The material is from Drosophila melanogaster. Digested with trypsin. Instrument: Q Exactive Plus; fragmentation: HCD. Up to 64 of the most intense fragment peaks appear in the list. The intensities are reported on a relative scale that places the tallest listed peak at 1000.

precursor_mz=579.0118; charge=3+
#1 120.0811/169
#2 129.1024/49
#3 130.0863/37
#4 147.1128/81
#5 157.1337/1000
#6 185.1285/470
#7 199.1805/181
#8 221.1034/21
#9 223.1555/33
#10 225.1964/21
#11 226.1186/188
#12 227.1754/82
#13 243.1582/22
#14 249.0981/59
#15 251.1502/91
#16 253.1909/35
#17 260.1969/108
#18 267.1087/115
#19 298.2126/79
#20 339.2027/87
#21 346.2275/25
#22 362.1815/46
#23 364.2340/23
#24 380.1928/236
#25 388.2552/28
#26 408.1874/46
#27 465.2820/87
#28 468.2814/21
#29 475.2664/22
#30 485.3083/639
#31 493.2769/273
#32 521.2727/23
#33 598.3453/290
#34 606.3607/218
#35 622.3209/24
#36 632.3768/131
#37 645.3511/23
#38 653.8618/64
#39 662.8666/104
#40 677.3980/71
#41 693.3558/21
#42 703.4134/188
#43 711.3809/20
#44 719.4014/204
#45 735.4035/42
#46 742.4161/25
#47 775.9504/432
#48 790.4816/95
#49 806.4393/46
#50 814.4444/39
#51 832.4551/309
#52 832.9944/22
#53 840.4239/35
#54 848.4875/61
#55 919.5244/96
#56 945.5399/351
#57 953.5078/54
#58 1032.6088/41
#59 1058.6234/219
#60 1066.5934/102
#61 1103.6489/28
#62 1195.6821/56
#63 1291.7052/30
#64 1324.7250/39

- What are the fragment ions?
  [(147.1128, "y1 +K"), (260.1969, "y2 +I"), (388.2552, "y3 +Q"), (485.3083, "y4 +P"), (243.1582, "y4(2+)"), (632.3768, "y5 +F"), (703.4134, "y6 +A"), (832.4551, "y7 +E"), (945.5399, "y8 +I"), (1058.6234, "y9 +L"), (1195.6821, "y10 +H"), (598.3453, "y10(2+)"), (1324.7250, "y11 +E"), (662.8666, "y11(2+)"), (719.4014, "y12(2+) +I"), (775.9504, "y13(2+) +I"), (185.1285, "b2 +AL"), (298.2126, "b3 +I"), (677.3980, "b6 +IEH"), (339.2027, "b6(2+)"), (790.4816, "b7 +L"), (1032.6088, "b9 +IE"), (1103.6489, "b10 +A"), (129.1024, "y1-H2O"), (130.0863, "y1-NH3"), (468.2814, "y4-NH3"), (814.4444, "y7-H2O"), (653.8618, "y11-H2O(2+)"), (157.1337, "a2"), (199.1805, "LI-CO internal"), (223.1555, "HL-CO internal"), (226.1186, "PQ internal"), (227.1754, "LI internal"), (249.0981, "EH-H2O internal"), (251.1502, "HL internal"), (267.1087, "EH internal"), (362.1815, "IEH-H2O internal"), (364.2340, "HLI internal"), (380.1928, "IEH internal"), (493.2769, "IIEH internal"), (120.0811, "Imm-F")]

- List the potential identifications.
  ALIIEHLIEAFPQIK
Certainty: high

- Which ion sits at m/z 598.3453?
  Peak at m/z 598.3453, assigned y10(2+): the last 10 residues (HLIEAFPQIK), charge 2+.